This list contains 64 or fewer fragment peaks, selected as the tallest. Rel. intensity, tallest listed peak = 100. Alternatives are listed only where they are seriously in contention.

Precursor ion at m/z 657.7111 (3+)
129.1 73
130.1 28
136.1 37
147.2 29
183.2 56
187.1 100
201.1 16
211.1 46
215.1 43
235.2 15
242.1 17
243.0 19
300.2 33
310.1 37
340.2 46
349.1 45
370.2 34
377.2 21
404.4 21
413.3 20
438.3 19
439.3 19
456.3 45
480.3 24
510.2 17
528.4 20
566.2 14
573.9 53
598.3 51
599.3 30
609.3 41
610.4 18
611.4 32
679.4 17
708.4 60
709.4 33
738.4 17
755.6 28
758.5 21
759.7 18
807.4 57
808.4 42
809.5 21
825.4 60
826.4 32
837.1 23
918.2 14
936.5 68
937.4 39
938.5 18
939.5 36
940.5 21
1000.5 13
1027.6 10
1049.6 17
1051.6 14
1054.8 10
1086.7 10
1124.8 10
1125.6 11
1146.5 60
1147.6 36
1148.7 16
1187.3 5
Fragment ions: 147.2 y1 +K, 310.1 y2 +Y, 480.3 y4 +AV, 609.3 y5 +E, 708.4 y6 +V, 807.4 y7 +V, 936.5 y8 +E, 1049.6 y9 +L, 1146.5 y10 +P, 573.9 y10 2+, 758.5 y14 2+, 215.1 b2 +TL, 456.3 b4 +KL, 349.1 b7 2+ +PGS, 825.4 b8 +Q, 413.3 b8 2+, 129.1 y1-H2O, 438.3 b4-H2O, 679.4 b7-H2O, 187.1 a2, 404.4 y7 2+ or b8-H2O 2+, 136.1 Y immonium, 709.4 y6 13C, 826.4 b8 13C, 937.4 y8 13C, 1147.6 y10 13C
Peptide matches:
  TLKLPGSQPLEVVEAVYK [99%]
PTMs: none; Molecular formula: C91H151N21O27; Theoretical neutral mass: 1970.1088 Da; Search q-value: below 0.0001; Order taken from the database: T1-L2, K3-L4, P5-S7, A15-V16

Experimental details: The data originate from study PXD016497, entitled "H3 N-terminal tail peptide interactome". The material is from Xenopus laevis. Recorded for this sample: material: egg extract; extract: biotinylated H3.3 N-terminal tail peptide pull-down, streptavidin beads. The digesting enzyme was trypsin. The instrument was Orbitrap Fusion, and the fragmentation method was HCD. Fragment tolerance: 0.5 m/z.